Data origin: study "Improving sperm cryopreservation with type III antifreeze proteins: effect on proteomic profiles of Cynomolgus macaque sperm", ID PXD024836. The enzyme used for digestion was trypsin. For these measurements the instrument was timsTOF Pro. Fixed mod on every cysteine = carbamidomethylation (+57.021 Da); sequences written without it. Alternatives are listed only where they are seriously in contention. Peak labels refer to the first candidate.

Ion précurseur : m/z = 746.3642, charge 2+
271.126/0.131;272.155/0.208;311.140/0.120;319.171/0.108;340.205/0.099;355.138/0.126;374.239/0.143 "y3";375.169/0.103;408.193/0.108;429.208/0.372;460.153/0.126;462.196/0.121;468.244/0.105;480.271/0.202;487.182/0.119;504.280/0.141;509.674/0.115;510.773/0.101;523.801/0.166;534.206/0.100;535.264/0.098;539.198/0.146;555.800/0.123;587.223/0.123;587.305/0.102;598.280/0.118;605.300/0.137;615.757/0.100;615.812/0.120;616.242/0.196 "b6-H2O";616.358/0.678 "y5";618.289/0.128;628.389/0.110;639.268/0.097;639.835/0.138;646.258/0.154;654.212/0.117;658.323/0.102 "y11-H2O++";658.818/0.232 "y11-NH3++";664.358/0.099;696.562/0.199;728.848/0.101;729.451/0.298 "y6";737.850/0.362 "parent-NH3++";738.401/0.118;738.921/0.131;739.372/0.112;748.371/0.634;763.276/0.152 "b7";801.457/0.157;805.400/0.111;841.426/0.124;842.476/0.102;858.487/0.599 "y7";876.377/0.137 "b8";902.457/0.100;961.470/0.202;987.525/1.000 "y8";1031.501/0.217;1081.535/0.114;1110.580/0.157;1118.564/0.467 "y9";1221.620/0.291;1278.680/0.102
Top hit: SANTMEEIIENLK - very strong
Calculated monoisotopic mass: 1490.7287 Da | Share of listed intensity explained: 37% | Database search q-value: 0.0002 | Neutral mass: 1490.714 Da | Cleavage: one end was not made by the enzyme | Order taken from the database: S1-T4, I9-E10, N11-K13